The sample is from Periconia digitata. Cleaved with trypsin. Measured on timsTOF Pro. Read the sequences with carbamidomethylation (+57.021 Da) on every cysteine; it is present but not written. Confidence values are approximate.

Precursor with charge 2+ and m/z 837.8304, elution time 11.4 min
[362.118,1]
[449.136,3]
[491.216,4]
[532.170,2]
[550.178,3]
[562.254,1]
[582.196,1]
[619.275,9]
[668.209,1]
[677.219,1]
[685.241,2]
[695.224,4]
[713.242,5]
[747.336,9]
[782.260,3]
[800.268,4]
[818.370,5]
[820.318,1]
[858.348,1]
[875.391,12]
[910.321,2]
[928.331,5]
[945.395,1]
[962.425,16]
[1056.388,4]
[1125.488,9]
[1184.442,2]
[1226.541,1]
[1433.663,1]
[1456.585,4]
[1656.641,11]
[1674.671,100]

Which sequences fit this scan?
SMDDTYSGAQGANSDR (0.99)

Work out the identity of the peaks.
y4 = 491.22, y5 +A = 562.25, y6 +G = 619.28, y7 +Q = 747.34, y8 +A = 818.37, y9 +G = 875.39, y10 +S = 962.43, y11 +Y = 1125.49, y12 +T = 1226.54, y14 +DD = 1456.59, b4 = 449.14, b5 +T = 550.18, b6 +Y = 713.24, b7 +S = 800.27, b9 +GA = 928.33, b10 +Q = 1056.39, b12 +GA = 1184.44, y10-NH3 = 945.40, b5-H2O = 532.17, b6-H2O = 695.22, b7-H2O = 782.26, b9-H2O = 910.32, a6 = 685.24

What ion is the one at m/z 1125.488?
What appears at m/z 1125.488 is y11, namely the last 11 residues (YSGAQGANSDR), charge 1+.